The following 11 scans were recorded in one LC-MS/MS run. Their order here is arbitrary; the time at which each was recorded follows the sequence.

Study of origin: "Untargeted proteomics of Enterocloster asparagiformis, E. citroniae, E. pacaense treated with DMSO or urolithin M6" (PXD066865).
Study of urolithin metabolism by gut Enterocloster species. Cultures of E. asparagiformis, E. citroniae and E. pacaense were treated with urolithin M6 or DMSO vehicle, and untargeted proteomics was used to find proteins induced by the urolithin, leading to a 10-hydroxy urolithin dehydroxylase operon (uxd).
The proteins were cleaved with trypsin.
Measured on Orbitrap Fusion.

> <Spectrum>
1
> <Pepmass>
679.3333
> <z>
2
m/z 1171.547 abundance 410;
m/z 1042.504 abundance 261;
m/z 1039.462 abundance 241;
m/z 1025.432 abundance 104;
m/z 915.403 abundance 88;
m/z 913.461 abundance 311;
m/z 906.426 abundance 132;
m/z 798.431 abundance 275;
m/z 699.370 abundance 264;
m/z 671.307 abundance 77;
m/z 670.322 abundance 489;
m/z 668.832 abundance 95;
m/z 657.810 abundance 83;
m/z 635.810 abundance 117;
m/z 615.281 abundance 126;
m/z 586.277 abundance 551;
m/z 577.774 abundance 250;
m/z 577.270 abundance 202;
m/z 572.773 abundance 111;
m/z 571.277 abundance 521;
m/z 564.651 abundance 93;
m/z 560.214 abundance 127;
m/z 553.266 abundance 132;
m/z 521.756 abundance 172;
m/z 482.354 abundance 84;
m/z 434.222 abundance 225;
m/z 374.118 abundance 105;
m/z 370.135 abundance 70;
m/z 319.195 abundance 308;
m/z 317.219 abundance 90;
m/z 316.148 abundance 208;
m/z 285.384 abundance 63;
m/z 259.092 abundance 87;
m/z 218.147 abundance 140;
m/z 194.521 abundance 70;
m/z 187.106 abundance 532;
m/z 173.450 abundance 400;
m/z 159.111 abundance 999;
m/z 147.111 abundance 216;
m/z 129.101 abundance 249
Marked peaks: 147.111 y_1 | 218.147 y_2 | 319.195 y_3 | 434.222 y_4 | 571.277 y_5 | 699.370 y_6 | 798.431 y_7 | 913.461 y_8 | 1042.504 y_9 | 521.756 y_9(2+) | 1171.547 y_10 | 586.277 y_10(2+) | 635.810 y_11(2+) | 187.106 b_2 | 316.148 b_3 | 560.214 b_5 | 1039.462 b_9 | 129.101 y_1-H2O | 553.266 y_5-H2O | 577.270 y_10-H2O(2+) | 906.426 b_8-H2O | 159.111 a_2 | 670.322 precursor-H2O(2+) | 259.092 EE internal | 374.118 EED internal | 577.774 y_10-H2O(2+)+i
Proposed peptide: SVEEDVKHDTAK [confident]
tR = 34.3 min

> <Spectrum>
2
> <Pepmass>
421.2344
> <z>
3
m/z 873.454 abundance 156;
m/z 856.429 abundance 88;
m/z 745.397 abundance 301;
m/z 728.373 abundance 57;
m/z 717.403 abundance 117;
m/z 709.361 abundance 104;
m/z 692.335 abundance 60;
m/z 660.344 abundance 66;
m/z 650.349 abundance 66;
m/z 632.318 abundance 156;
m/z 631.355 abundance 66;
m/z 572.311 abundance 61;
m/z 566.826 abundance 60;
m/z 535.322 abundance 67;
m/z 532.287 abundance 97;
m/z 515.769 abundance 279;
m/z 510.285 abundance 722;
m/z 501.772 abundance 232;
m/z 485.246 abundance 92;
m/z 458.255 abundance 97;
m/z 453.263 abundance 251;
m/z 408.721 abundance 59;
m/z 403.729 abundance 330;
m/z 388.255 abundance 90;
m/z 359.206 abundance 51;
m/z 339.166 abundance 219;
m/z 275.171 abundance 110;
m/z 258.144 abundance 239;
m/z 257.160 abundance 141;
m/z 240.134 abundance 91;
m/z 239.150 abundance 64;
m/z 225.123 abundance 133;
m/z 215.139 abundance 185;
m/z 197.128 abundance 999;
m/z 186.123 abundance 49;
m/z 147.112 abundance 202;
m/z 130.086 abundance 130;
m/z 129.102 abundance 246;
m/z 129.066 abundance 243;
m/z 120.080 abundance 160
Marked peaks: 147.112 y_1 | 275.171 y_2 | 388.255 y_3 | 535.322 y_4 | 650.349 y_5 | 403.729 y_6(2+) | 453.263 y_7(2+) | 510.285 y_8(2+) | 566.826 y_9(2+) | 129.102 y_1-H2O | 130.086 y_1-NH3 | 257.160 y_2-H2O | 258.144 y_2-NH3 | 501.772 y_8-NH3(2+) | 225.123 b_2-H2O | 339.166 b_3-H2O | 709.361 b_6-H2O | 856.429 b_7-H2O | 215.139 a_2 | 485.246 NVRD internal | 532.287 RDFI internal | 120.080 imm. F
Proposed peptide: EINVRDFIQK [confident]
tR = 87.0 min

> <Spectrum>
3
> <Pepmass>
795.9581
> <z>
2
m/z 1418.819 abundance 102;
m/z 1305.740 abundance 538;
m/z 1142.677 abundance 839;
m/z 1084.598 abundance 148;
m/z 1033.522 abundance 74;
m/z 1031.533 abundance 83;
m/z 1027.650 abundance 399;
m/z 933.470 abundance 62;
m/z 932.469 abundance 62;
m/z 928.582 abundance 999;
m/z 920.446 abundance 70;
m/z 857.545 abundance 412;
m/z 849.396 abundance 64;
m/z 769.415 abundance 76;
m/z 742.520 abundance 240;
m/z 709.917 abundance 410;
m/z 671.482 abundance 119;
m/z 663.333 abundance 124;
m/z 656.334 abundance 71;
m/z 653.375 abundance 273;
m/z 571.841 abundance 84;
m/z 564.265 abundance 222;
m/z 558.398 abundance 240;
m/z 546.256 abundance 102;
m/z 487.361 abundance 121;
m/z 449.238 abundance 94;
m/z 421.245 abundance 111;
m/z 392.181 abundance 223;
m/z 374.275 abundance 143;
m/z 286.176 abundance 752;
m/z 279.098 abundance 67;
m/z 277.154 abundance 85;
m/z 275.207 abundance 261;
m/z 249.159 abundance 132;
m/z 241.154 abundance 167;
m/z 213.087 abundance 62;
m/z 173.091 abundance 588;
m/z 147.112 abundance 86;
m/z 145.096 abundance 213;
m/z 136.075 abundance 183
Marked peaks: 147.112 y_1 | 275.207 y_2 | 374.275 y_3 | 487.361 y_4 | 558.398 y_5 | 671.482 y_6 | 742.520 y_7 | 857.545 y_8 | 928.582 y_9 | 1027.650 y_10 | 1142.677 y_11 | 571.841 y_11(2+) | 1305.740 y_12 | 653.375 y_12(2+) | 1418.819 y_13 | 709.917 y_13(2+) | 173.091 b_2 | 286.176 b_3 | 449.238 b_4 | 564.265 b_5 | 663.333 b_6 | 849.396 b_8 | 920.446 b_9 | 1033.522 b_10 | 546.256 b_5-H2O | 145.096 a_2 | 421.245 a_4 | 249.159 LY-CO internal | 277.154 LY internal | 279.098 YD internal | 392.181 LYD internal | 136.075 imm. Y
Proposed peptide: TALYDVADAIALVKK [confident]
tR = 118.1 min

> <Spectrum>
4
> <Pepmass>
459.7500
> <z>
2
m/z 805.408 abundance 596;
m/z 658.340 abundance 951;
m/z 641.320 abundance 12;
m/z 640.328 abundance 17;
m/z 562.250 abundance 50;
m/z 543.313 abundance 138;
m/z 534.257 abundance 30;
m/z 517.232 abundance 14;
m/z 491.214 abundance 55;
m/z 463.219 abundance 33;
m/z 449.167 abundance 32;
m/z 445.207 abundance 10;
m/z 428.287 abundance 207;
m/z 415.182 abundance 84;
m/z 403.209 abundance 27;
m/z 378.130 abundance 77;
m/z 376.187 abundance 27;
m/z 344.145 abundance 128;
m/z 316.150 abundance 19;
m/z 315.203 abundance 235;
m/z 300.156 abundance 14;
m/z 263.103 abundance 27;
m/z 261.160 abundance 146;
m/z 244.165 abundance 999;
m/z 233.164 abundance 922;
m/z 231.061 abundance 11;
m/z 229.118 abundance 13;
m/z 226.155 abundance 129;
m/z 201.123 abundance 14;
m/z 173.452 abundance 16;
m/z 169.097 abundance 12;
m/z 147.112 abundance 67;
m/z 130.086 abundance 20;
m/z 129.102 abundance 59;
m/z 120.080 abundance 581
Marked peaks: 147.112 y_1 | 244.165 y_2 | 315.203 y_3 | 428.287 y_4 | 543.313 y_5 | 658.340 y_6 | 805.408 y_7 | 403.209 y_7(2+) | 261.160 b_2 | 376.187 b_3 | 491.214 b_4 | 129.102 y_1-H2O | 130.086 y_1-NH3 | 226.155 y_2-H2O | 640.328 y_6-H2O | 641.320 y_6-NH3 | 233.164 a_2 | 463.219 a_4 | 169.097 AP internal | 201.123 DI-CO internal | 229.118 DI internal | 231.061 DD internal | 263.103 FD internal | 300.156 DIA internal | 344.145 DDI internal | 378.130 FDD internal | 415.182 DDIA internal | 120.080 imm. F
Proposed peptide: LFDDIAPK [confident]
tR = 83.3 min

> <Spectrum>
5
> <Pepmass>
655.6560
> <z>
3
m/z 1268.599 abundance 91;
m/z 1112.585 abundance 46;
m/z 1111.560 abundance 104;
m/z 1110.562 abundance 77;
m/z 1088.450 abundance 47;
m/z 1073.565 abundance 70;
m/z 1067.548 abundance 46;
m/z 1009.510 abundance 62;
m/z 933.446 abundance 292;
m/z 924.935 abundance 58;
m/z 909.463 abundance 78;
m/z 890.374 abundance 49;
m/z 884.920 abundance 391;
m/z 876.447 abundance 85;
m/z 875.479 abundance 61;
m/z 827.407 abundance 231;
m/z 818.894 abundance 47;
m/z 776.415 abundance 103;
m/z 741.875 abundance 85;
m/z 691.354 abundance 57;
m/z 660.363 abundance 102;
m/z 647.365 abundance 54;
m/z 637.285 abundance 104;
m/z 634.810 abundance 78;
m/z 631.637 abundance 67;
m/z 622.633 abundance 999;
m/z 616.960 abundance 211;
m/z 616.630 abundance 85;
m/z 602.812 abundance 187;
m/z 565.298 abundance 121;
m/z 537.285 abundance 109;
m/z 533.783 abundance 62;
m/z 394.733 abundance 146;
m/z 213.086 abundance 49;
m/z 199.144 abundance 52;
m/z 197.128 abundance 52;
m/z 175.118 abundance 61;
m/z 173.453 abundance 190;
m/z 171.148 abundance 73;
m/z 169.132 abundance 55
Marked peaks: 175.118 y_1 | 660.363 y_5 | 394.733 y_6(2+) | 533.783 y_8(2+) | 1268.599 y_10 | 634.810 y_10(2+) | 691.354 y_11(2+) | 741.875 y_12(2+) | 827.407 y_14(2+) | 884.920 y_15(2+) | 933.446 y_16(2+) | 622.633 y_16(3+) | 197.128 b_2 | 818.894 y_14-NH3(2+) | 924.935 y_16-NH3(2+) | 169.132 a_2
Proposed peptide: VPDGNTISDYDKEEVKR [confident]
tR = 59.3 min

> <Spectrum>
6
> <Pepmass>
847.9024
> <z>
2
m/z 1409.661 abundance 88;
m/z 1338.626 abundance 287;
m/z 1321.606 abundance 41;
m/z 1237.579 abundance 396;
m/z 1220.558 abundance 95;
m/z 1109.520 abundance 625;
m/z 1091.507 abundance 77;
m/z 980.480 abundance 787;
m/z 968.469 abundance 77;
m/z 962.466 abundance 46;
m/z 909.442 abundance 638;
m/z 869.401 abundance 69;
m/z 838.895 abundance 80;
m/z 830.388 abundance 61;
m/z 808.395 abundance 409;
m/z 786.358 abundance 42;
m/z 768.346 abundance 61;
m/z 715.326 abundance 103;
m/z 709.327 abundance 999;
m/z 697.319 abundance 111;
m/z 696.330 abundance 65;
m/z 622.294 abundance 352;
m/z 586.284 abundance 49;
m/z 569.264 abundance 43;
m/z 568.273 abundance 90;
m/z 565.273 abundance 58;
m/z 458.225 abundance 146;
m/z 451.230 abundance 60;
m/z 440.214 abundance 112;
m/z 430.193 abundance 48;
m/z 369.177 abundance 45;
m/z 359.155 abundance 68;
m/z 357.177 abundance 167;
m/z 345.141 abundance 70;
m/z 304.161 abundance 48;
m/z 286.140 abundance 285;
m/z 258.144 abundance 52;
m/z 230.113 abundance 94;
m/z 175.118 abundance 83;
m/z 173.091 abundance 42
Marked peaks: 175.118 y_1 | 304.161 y_2 | 451.230 y_3 | 565.273 y_4 | 622.294 y_5 | 709.327 y_6 | 808.395 y_7 | 909.442 y_8 | 980.480 y_9 | 1109.520 y_10 | 1237.579 y_11 | 1338.626 y_12 | 1409.661 y_13 | 286.140 b_3 | 357.177 b_4 | 458.225 b_5 | 586.284 b_6 | 715.326 b_7 | 786.358 b_8 | 962.466 y_9-H2O | 1091.507 y_10-H2O | 1220.558 y_11-NH3 | 1321.606 y_12-NH3 | 696.330 y_13-H2O(2+) | 440.214 b_5-H2O | 568.273 b_6-H2O | 697.319 b_7-H2O | 768.346 b_8-H2O | 869.401 b_9-H2O | 968.469 b_10-H2O | 258.144 a_3 | 838.895 precursor-H2O(2+) | 173.091 AT internal | 230.113 TQ internal | 359.155 TQE internal | 430.193 ATQE internal
Proposed peptide: GDIATQEATVSGNFER [confident]
tR = 78.7 min

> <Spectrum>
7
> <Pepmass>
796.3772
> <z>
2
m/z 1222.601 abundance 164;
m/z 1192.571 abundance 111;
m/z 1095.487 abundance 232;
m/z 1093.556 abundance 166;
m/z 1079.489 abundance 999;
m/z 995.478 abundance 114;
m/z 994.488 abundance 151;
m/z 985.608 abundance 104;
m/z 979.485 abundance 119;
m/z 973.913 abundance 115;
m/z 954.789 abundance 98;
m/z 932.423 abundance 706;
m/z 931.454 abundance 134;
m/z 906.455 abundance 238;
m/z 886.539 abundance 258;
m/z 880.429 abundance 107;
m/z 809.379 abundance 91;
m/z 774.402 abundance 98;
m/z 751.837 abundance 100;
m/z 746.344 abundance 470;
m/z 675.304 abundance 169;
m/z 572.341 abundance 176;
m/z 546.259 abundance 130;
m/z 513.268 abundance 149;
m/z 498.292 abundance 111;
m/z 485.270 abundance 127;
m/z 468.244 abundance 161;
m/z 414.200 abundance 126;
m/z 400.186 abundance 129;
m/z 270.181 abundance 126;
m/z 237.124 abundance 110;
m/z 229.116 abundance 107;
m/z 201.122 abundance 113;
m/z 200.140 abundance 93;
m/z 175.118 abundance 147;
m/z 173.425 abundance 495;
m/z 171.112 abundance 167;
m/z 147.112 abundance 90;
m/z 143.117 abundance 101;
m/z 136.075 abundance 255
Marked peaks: 175.118 y_1 | 546.259 y_4 | 675.304 y_5 | 746.344 y_6 | 932.423 y_7 | 1079.489 y_8 | 1192.571 y_9 | 171.112 b_2 | 400.186 b_4 | 513.268 b_5 | 143.117 a_2 | 485.270 a_5 | 414.200 ADNI internal
Proposed peptide: VADNIFWAENEQR [confident]
tR = 99.0 min

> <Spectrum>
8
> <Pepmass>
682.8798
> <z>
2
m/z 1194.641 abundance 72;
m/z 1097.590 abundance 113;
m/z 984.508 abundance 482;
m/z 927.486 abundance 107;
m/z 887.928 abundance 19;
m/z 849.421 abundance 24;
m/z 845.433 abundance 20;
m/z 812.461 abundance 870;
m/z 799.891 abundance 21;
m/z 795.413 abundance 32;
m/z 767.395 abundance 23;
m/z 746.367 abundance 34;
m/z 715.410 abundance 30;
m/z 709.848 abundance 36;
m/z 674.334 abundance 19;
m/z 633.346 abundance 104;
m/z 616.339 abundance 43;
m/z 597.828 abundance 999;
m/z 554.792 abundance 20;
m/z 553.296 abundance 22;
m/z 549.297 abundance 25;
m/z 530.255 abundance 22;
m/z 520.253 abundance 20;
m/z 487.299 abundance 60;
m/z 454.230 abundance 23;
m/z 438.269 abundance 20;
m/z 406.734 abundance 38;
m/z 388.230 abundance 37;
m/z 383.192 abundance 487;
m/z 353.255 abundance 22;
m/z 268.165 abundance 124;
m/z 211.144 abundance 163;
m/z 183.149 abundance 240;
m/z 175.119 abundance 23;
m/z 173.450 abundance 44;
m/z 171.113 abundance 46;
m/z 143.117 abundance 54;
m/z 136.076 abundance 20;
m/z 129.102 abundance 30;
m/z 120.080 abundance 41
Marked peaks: 175.119 y_1 | 388.230 y_3 | 487.299 y_4 | 616.339 y_5 | 715.410 y_6 | 812.461 y_7 | 406.734 y_7(2+) | 927.486 y_8 | 984.508 y_9 | 1097.590 y_10 | 549.297 y_10(2+) | 1194.641 y_11 | 597.828 y_11(2+) | 633.346 y_12(2+) | 171.113 b_2 | 268.165 b_3 | 438.269 b_5 | 553.296 b_6 | 143.117 a_2 | 183.149 PL-CO internal | 211.144 PL internal | 383.192 PLGD internal
Proposed peptide: VAPLGDPVEVNVR [confident]
tR = 88.0 min

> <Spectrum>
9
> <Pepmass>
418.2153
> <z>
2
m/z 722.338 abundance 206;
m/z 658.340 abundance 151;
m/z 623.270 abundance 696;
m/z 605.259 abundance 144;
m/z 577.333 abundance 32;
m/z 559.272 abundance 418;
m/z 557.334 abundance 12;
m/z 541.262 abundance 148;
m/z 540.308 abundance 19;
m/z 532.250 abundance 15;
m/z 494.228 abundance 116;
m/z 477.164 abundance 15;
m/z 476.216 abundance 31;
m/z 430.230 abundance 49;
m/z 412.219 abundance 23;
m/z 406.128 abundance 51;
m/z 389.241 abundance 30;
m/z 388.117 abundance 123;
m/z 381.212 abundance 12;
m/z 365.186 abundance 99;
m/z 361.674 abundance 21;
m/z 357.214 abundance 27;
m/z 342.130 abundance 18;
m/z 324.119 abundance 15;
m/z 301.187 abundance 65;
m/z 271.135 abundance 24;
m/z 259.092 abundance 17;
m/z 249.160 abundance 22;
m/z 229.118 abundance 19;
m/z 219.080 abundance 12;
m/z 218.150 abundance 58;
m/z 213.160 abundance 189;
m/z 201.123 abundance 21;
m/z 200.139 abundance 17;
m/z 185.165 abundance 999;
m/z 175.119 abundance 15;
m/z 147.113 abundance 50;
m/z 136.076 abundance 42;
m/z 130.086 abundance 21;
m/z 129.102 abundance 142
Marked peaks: 147.113 y_1 | 218.150 y_2 | 365.186 y_3 | 494.228 y_4 | 623.270 y_5 | 722.338 y_6 | 361.674 y_6(2+) | 213.160 b_2 | 129.102 y_1-H2O | 130.086 y_1-NH3 | 200.139 y_2-H2O | 201.123 y_2-NH3 | 301.187 y_3-CH4SO | 430.230 y_4-CH4SO | 476.216 y_4-H2O | 559.272 y_5-CH4SO | 605.259 y_5-H2O | 658.340 y_6-CH4SO | 185.165 a_2 | 219.080 M(+15.99)A internal | 229.118 VE internal | 259.092 EE internal | 388.117 EEM(+15.99)-H2O internal | 406.128 EEM(+15.99) internal | 477.164 EEM(+15.99)A internal
Proposed peptide: LVEEM(+15.99)AK [confident]
tR = 28.1 min

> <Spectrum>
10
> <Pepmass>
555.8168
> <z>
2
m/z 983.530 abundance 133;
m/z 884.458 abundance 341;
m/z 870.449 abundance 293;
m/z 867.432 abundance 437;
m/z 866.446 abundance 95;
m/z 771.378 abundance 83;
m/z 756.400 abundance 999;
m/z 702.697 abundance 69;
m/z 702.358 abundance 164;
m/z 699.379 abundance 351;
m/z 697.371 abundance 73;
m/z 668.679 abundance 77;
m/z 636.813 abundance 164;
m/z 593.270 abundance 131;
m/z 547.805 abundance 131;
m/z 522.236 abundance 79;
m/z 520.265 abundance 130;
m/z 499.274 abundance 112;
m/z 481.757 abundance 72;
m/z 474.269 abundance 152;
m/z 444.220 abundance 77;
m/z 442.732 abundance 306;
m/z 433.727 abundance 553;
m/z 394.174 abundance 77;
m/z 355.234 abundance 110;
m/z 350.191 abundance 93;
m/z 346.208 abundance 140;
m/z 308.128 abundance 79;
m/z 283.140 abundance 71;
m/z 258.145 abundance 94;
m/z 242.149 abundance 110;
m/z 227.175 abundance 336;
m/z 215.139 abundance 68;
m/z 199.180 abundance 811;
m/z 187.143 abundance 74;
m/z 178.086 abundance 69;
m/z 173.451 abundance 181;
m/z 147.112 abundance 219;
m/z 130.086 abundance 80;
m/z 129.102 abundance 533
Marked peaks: 147.112 y_1 | 346.208 y_3 | 474.269 y_4 | 699.379 y_6 | 350.191 y_6(2+) | 756.400 y_7 | 884.458 y_8 | 442.732 y_8(2+) | 499.274 y_9(2+) | 227.175 b_2 | 355.234 b_3 | 129.102 y_1-H2O | 130.086 y_1-NH3 | 258.145 y_2-NH3 | 867.432 y_8-NH3 | 199.180 a_2 | 242.149 LQ internal | 283.140 QGP internal
Proposed peptide: LLQGPQQAQK [confident]
tR = 41.8 min

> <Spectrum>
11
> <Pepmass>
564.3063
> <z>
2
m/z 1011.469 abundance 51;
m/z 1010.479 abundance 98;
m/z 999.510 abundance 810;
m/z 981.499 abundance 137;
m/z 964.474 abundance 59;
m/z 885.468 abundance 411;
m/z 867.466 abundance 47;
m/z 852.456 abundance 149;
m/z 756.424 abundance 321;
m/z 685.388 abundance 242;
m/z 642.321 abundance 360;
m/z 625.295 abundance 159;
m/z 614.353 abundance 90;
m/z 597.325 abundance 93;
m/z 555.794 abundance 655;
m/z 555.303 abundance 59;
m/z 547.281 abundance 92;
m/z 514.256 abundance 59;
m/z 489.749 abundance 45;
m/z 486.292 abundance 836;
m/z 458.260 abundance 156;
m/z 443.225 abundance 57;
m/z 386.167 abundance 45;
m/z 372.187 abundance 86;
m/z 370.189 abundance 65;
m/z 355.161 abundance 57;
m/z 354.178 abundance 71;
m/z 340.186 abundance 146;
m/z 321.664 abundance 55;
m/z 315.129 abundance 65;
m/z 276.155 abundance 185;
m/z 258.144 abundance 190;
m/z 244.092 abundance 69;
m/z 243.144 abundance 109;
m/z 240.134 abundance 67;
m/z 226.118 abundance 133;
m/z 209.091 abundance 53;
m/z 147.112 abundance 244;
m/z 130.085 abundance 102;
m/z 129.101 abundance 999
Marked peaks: 147.112 y_1 | 276.155 y_2 | 486.292 y_4 | 614.353 y_5 | 685.388 y_6 | 756.424 y_7 | 885.468 y_8 | 999.510 y_9 | 243.144 b_2 | 372.187 b_3 | 443.225 b_4 | 514.256 b_5 | 642.321 b_6 | 321.664 b_6(2+) | 370.189 b_7(2+) | 852.456 b_8 | 981.499 b_9 | 129.101 y_1-H2O | 130.085 y_1-NH3 | 258.144 y_2-H2O | 597.325 y_5-NH3 | 226.118 b_2-NH3 | 354.178 b_3-H2O | 355.161 b_3-NH3 | 625.295 b_6-NH3 | 964.474 b_9-NH3 | 555.303 precursor-H2O(2+) | 555.794 precursor-NH3(2+) | 244.092 NE internal | 315.129 NEA internal | 340.186 PLE internal | 386.167 NEAA internal
Proposed peptide: KNEAAQPLEK [confident]
tR = 26.0 min